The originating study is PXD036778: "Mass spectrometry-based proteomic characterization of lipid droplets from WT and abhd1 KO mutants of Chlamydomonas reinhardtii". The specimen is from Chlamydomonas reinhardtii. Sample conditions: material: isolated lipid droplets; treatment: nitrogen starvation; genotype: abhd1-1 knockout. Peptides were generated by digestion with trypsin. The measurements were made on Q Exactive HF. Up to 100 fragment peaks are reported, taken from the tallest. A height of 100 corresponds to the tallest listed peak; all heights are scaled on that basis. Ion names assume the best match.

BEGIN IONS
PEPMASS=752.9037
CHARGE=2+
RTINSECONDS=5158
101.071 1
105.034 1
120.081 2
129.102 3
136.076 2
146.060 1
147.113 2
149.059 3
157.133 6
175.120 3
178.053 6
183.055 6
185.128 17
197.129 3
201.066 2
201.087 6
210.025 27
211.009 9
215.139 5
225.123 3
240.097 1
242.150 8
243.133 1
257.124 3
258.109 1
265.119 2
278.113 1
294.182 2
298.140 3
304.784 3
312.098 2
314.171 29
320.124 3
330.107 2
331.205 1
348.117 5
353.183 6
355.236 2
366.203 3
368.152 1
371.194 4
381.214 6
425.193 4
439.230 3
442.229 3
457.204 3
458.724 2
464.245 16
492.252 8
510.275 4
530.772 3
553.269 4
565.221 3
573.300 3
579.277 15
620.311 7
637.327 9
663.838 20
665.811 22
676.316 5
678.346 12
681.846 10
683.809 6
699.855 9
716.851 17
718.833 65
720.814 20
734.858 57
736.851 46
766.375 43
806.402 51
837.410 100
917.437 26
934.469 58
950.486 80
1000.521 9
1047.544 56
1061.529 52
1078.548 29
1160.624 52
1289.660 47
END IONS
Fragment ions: y1 at 147.113; y2 at 294.182; y3 at 381.214; y5 at 637.327; y6 at 766.375; y7 at 837.410; y8 at 950.486; y9 at 1078.548; b2 at 185.128; b3 at 314.171; y1-H2O at 129.102; y4-NH3 at 492.252; y5-NH3 at 620.311; y9-NH3 at 1061.529; y9-H2O^2 at 530.772; a2 at 157.133; int(ELQ-H2O) at 353.183; int(LQL) at 355.236; int(ELQ) at 371.194; int(AELQ) at 442.229; int(AEQQ) at 457.204; Imm-Q at 101.071; Imm-F at 120.081
Matches:
  IAELQLAEQQSFK (confident)
Modifications: none
Monoisotopic mass: 1503.7933 Da
Mass error: -0.3 ppm
Intensity explained: 35%
Source protein: Uncharacterized protein (CHLRE_10g434200v5, A8IAV8)
Position in protein: 67-79